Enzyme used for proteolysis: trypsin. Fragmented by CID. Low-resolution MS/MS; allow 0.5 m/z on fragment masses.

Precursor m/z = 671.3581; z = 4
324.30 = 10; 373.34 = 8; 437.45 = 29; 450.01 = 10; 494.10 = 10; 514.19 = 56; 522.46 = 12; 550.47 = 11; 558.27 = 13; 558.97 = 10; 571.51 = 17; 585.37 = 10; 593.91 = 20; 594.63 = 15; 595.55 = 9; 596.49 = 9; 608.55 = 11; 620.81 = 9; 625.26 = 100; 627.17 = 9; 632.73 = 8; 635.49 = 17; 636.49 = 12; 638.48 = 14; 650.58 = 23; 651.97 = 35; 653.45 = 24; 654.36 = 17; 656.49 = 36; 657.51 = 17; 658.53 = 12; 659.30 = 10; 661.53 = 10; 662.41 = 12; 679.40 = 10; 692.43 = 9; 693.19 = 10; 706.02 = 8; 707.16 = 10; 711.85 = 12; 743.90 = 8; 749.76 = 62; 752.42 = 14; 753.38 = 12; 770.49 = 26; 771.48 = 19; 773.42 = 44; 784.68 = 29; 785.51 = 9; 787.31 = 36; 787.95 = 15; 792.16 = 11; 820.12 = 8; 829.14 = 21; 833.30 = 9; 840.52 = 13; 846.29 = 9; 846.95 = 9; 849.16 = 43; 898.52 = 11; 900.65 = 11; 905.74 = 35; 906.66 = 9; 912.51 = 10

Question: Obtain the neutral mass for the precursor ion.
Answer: 2681.403 Da, found by subtracting 1.00728 from the m/z and multiplying the difference by 4.

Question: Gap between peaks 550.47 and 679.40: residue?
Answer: Between the peaks lies a gap of 128.93, matching glutamate (E), for which the residue mass is 129.04.

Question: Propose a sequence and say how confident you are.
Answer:
* ADHLLEGHLEALLEDKKNPVSPEK | 99%

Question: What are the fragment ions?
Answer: 324.30: b3, 373.34: y3, 437.45: b4 or b8^2, 514.19: y9^2, 550.47: b5, 650.58: b12^2, 656.49: y6, 657.51: y6+i, 679.40: b6, 692.43: y12^2, 707.16: b13^2, 770.49: y7, 784.68: y14^2, 787.31: y21^3, 829.14: b15^2, 849.16: y15^2, 898.52: y8, 905.74: y16^2

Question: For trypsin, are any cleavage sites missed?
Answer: It contains 2, located after K16 and K17.

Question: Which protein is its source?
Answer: Glycine--tRNA ligase (CHLRE_05g233800v5, A0A2K3DRT1), residues 170 to 193.

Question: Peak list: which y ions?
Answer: y3, y6, y7, y8, y9, y12, y14, y15, y16 and y21.

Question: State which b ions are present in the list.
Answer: b3, b5, b6, b12, b13 and b15.